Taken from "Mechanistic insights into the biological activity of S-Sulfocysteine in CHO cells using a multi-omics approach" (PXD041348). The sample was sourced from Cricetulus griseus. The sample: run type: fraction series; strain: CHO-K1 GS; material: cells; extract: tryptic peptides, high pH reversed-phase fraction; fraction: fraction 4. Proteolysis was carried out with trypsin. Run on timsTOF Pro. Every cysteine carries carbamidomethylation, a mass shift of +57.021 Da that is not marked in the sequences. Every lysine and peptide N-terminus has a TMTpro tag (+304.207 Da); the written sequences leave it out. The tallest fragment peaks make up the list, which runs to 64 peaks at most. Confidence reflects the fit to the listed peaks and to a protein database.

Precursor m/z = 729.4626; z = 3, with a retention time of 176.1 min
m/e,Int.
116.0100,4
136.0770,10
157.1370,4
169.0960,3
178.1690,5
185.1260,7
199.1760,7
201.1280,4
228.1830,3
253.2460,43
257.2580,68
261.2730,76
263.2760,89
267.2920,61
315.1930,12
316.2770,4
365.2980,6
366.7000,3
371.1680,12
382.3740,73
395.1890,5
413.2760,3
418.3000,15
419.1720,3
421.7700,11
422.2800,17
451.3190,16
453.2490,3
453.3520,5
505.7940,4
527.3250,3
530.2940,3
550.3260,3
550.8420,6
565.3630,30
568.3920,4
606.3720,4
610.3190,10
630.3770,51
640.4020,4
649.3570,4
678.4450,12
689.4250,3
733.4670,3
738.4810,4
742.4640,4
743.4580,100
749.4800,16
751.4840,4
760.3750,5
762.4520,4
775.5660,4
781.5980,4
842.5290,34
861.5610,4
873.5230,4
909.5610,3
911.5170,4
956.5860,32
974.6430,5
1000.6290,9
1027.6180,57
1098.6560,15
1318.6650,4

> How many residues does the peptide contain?
It has 15 residues.

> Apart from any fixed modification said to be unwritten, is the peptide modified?
Nope.

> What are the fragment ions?
y1 451.3190 | y2 565.3630 | y3 678.4450 | y4 749.4800 | b1 418.3000 | b3 630.3770 | b4 743.4580 | b5 842.5290 | b6 956.5860 | b7 1027.6180 | b8 1098.6560 | internal PDLVNA 610.3190

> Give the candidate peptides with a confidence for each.
LPDLVNAAILLALNK
Confidence: firm, 99%